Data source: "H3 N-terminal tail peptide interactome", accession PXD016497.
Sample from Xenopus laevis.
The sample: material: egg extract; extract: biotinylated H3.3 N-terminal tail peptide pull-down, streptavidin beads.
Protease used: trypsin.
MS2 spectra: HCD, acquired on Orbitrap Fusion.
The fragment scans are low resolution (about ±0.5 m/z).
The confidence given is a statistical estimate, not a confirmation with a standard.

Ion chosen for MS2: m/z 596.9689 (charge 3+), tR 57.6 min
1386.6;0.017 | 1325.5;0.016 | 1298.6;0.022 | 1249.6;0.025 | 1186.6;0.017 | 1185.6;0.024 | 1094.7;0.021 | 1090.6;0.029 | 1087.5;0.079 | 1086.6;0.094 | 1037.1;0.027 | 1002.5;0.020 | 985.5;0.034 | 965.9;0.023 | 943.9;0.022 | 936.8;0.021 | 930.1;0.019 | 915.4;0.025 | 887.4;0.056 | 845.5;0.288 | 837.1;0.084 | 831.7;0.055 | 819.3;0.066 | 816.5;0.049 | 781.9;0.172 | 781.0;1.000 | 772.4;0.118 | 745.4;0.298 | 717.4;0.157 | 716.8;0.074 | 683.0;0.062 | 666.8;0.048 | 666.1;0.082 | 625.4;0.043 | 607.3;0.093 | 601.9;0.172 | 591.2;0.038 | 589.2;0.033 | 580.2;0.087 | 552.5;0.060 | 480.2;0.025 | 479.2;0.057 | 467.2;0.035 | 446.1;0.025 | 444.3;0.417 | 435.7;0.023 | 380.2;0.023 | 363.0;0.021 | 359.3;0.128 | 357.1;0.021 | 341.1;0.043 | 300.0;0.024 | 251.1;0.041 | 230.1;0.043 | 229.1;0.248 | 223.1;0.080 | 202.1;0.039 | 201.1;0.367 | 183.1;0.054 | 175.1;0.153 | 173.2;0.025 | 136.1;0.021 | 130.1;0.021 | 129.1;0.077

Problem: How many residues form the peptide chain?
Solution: 15 residues in total.

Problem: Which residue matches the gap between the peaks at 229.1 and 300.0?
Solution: A gap of 70.9 fits alanine (A), residue mass 71.0.

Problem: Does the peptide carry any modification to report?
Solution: Negative.

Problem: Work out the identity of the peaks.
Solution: 781.0 [y13 2+], 444.3 [y6 2+], 201.1 [a2], 745.4 [y12 2+], 845.5 [y14 2+], 229.1 [b2], 601.9 [y9 2+], 175.1 [y1], 1086.6 [y8-NH3], 666.1 [y10 2+], 1087.5 [y8-NH3 iso1], 716.8 [y11 2+], 552.5 [y8 2+], 887.4 [y6], 300.0 [b3], 1185.6 [y9-NH3], 136.1 [Y immonium], 357.1 [b4], 1002.5 [y7], 1186.6 [y9-NH3 iso1]

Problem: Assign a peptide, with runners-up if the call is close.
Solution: VEAGTEVTDYRFFVR
Chance of being right: 99%

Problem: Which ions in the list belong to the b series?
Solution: b2, b3 and b4.

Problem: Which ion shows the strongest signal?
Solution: What appears at m/z 781.0 is y13 2+, namely the last 13 residues (AGTEVTDYRFFVR), charge 2+.

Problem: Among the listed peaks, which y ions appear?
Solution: y1, y6, y7, y8, y9, y10, y11, y12, y13 and y14.